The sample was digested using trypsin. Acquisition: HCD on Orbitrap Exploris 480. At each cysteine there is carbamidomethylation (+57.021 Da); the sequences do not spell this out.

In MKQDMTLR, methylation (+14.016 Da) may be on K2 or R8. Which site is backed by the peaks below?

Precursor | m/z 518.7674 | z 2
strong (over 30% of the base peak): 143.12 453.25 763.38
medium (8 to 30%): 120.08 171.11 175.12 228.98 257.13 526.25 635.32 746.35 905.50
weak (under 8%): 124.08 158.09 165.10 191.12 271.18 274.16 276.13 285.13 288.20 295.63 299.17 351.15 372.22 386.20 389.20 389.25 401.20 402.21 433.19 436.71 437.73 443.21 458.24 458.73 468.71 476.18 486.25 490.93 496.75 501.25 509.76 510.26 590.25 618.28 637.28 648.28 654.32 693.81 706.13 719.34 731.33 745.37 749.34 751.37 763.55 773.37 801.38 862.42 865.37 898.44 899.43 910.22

The assignment to K2 agrees with y1 at 175.12, y5 at 635.32 and y6 at 763.38, while the assignment to R8 does not. The site is K2, that is, MK(me)QDMTLR.

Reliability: 90%
Assignments:
y1-NH3: 158.09
y1: 175.12
b2-NH3: 257.13
y2-NH3: 271.18
b2: 274.16
y2: 288.20
y3-NH3: 372.22
int(K(me)QD): 386.20
y3: 389.25
b3: 402.21
y7^2+: 453.25
int(QDMT): 476.18
p-H2O^2+: 509.76
p-NH3^2+: 510.26
y5-NH3: 618.28
y5: 635.32
b5: 648.28
b6-H2O: 731.33
y6-H2O: 745.37
y6-NH3: 746.35
b6: 749.34
y6: 763.38
b7: 862.42
y7: 905.50